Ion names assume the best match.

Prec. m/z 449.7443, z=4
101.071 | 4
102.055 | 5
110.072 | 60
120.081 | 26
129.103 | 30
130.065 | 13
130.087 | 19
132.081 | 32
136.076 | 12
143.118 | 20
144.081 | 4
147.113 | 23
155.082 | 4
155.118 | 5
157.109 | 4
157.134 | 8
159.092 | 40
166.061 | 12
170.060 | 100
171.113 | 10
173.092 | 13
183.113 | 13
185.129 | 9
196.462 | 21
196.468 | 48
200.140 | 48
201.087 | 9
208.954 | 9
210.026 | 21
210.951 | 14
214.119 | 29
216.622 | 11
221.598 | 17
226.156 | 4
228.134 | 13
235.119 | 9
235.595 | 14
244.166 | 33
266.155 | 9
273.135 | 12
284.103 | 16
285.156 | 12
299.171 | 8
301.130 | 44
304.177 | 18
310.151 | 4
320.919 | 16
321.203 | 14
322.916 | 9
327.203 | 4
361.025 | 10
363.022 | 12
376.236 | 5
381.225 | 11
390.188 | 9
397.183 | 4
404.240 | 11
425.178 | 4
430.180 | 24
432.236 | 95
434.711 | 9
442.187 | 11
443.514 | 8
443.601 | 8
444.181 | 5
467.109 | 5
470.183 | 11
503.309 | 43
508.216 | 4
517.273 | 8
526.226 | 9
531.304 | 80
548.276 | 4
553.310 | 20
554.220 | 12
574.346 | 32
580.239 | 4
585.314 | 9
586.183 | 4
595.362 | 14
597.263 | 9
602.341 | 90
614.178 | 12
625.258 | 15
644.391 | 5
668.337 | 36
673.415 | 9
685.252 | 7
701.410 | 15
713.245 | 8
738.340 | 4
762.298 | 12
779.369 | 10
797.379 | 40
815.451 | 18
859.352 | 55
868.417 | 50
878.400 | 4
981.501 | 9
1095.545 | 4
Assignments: 101.07 (Imm-Q), 102.06 (Imm-E), 110.07 (Imm-H), 120.08 (Imm-F), 129.10 (y1-H2O), 130.09 (y1-NH3), 144.08 (b2-NH3^2), 147.11 (y1), 216.62 (b3^2), 226.16 (y2-H2O), 244.17 (y2), 266.16 (b4^2), 285.16 (int. AVN), 299.17 (int. QVA), 304.18 (b2), 310.15 (int. TAH), 327.20 (int. VNL), 381.23 (y3), 390.19 (y7-H2O^2), 404.24 (a3), 425.18 (int. DTAH), 432.24 (b3), 434.71 (y8^2), 503.31 (a4), 531.30 (b4), 548.28 (y10^2), 553.31 (y5), 574.35 (a5), 585.31 (b5-NH3), 602.34 (b5), 668.34 (y6), 673.42 (a6), 701.41 (b6), 779.37 (y7-H2O), 797.38 (y7), 815.45 (b7), 868.42 (y8), 981.50 (y9), 1095.55 (y10)
Best match: RFQVAVNLAEDTAHPK, 99%
Modifications: none | Monoisotopic mass: 1794.9377 Da | Mass error: +5.8 ppm | Explained intensity: 48% | Backbone bonds with an ion: 13 of 15 | Protein match: E3 ubiquitin-protein ligase TRIM4 (TRIM4, Q9C037) | Protein positions: 304-319 | Species: Homo sapiens | Observed mass: 1794.948 Da | Residues whose order the peaks leave open: R1-F2, T12-A13

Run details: The sample comes from Homo sapiens. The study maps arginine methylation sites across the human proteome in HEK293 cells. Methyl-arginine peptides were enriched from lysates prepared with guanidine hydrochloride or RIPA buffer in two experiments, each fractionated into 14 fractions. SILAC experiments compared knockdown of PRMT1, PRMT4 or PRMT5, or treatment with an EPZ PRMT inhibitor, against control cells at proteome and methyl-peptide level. Sample details: strain: HEK293; material: cells; fraction: 06. The sample was digested using trypsin. Fragmentation method: HCD.